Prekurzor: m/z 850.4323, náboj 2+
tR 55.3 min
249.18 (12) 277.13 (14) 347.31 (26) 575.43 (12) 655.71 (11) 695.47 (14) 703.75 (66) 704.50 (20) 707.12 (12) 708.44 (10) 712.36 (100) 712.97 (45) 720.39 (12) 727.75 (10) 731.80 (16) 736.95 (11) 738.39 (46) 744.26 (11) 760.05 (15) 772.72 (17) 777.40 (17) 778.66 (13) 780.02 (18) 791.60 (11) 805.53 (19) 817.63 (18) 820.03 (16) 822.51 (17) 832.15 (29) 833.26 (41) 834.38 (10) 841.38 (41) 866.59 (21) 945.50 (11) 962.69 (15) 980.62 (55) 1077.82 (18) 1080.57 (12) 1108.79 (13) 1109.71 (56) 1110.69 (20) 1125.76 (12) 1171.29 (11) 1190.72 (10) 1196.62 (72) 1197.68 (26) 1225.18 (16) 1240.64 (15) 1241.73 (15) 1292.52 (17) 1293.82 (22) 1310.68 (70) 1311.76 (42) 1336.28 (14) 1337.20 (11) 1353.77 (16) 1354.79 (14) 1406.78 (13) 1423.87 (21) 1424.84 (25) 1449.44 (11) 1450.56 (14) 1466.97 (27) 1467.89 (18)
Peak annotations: 347.31: y3 +ISK, 575.43: y5 +DI, 738.39: y6 +Y, 866.59: y7 +Q, 980.62: y8 +N, 1109.71: y9 +E, 1196.62: y10 +S, 1310.68: y11 +N, 1423.87: y12 +I, 712.36: y12 2+, 277.13: b2 +YI, 720.39: b6, 1125.76: b9 +NQY, 1240.64: b10 +D, 1353.77: b11 +I, 1466.97: b12 +I, 1406.78: y12-NH3, 945.50: b8-NH3, 249.18: a2, 962.69: b8 or y8-H2O, 841.38: prec-H2O 2+, 1110.69: y9 M+1, 1197.68: y10 M+1, 1311.76: y11 M+1, 1354.79: b11 M+1, 1467.89: b12 M+1
Potential peptides:
1) YIINSENQYDIISK - 0.99
Modified residues: none; Theoretical neutral mass: 1698.8465 Da; Explained intensity: 54%; Bond coverage: 11 of 13; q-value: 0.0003; Residues whose order the peaks leave open: Y1-I2, S13-K14

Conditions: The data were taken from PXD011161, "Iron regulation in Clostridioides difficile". The sample is from Clostridioides difficile 050-P50-2011. Cells lysed by sonication in urea/thiourea/CHAPS buffer, acetone precipitation, SDS-PAGE with lanes cut into 10 slices, in-gel trypsin digestion; nanoLC (self-packed C18, 80 min acetic acid/acetonitrile gradient) on an Orbitrap Elite. Protease used: trypsin. Which instrument and fragmentation? LTQ Orbitrap Elite and CID. Fragments were measured at unit resolution, so match them within 0.5 m/z.